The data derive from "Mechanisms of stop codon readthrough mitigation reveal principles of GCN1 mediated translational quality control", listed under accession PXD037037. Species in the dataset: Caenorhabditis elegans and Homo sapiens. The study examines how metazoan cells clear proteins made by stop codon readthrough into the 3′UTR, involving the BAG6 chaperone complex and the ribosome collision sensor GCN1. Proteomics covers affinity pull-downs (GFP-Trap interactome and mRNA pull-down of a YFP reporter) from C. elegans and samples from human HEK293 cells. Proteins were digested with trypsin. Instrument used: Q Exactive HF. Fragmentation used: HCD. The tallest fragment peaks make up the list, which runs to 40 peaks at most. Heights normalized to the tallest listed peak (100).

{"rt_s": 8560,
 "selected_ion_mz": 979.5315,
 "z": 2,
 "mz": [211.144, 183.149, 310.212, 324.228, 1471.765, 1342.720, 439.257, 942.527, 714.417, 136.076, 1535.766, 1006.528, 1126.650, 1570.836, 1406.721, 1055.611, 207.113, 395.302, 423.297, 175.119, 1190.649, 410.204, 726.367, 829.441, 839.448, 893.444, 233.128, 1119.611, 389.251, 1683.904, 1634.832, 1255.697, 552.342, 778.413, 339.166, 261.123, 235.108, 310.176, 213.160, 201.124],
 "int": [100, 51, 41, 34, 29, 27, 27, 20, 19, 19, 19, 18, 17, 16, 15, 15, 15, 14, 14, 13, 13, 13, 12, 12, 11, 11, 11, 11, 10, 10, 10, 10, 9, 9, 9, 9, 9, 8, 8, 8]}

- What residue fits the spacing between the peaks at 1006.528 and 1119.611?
  With a residue mass of 113.084, leucine or isoleucine (L/I) matches the gap of 113.083.

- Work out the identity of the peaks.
  m/z 175.119: y1 +R
m/z 389.251: y3 +LT
m/z 778.413: y6 +M[Oxidation]IE
m/z 893.444: y7 +D
m/z 1006.528: y8 +I
m/z 1119.611: y9 +I
m/z 1190.649: y10 +A
m/z 1406.721: y12 +SE
m/z 1535.766: y13 +E
m/z 1634.832: y14 +V
m/z 211.144: b2 +IP
m/z 324.228: b3 +L
m/z 423.297: b4 +V
m/z 552.342: b5 +E
m/z 839.448: b8 +SEA
m/z 714.417: y6-64
m/z 829.441: y7-64
m/z 942.527: y8-64
m/z 1055.611: y9-64
m/z 1126.650: y10-64
m/z 1255.697: y11-64
m/z 1342.720: y12-64
m/z 1471.765: y13-64
m/z 1570.836: y14-64
m/z 183.149: a2
m/z 395.302: a4
m/z 213.160: int LV
m/z 310.212: int PLV
m/z 439.257: int PLVE

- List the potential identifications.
  IPLVESEAIIDM[Oxidation]IELTR (confidence 99%)

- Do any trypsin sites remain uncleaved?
  The peptide contains none.

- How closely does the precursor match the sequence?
  Theoretical m/z 979.5294; mass error +2.2 ppm.

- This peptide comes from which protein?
  Transmembrane protein 98 (CELE_K10C3.4, O45665, Caenorhabditis elegans), residues 273 to 289.